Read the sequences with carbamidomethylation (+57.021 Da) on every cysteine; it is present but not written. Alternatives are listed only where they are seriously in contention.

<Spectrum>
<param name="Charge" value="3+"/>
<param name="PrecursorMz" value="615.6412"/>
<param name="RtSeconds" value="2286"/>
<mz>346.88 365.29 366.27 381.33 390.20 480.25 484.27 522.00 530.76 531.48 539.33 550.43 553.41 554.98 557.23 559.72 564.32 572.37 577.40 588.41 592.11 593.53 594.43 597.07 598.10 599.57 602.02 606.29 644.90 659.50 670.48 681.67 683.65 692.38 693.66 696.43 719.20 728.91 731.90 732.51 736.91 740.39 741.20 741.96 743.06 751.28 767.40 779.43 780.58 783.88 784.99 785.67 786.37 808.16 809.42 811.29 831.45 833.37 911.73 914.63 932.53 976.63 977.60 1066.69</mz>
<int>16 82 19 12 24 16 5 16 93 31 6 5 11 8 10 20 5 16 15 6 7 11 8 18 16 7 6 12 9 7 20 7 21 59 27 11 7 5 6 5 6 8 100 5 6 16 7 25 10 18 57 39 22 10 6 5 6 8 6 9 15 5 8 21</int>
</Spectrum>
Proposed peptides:
* SGK[Label:13C(6)]YDLDFK[Label:13C(6)]SPDDPSR[Label:13C(6)], probability 99%
Modifications: a heavy SILAC label on K3, a heavy SILAC label on K9 and a heavy SILAC label on R16
Formula: C61[13C]18H119N21O29
Calculated mass: 1843.9086 Da
Error: -3.7 ppm
Share of listed intensity explained: 59%
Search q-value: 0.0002
Protein's organism: Mus musculus
Residues the ladder does not order: S1-K3, Y4-D5, P11-D12, P14-R16
Identified fragments:
ion	m/z
y6++	346.88
y3	365.29
y3 13C	366.27
y7++	390.20
y4	480.25
y9-H2O++	522.00
y9++	530.76
b5-H2O	539.33
b5	557.23
b10++ or y5-H2O	577.40
y10++	588.41
y11++	644.90
b6	670.48
b12++	683.65
y6	692.38
b13++	741.20
b7-H2O	767.40
y7	779.43
y7 13C	780.58
y13++	783.88
b7	785.67
b8	932.53
b9	1066.69

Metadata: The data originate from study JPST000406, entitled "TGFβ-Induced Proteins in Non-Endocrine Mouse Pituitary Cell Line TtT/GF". The origin of the sample is Mus musculus. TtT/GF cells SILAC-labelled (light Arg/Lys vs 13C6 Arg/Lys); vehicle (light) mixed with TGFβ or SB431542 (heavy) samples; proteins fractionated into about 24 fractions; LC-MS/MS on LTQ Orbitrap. Cleaved with trypsin. The mass spectrometer was LTQ Orbitrap. Expect fragment mass errors of up to 0.5 m/z.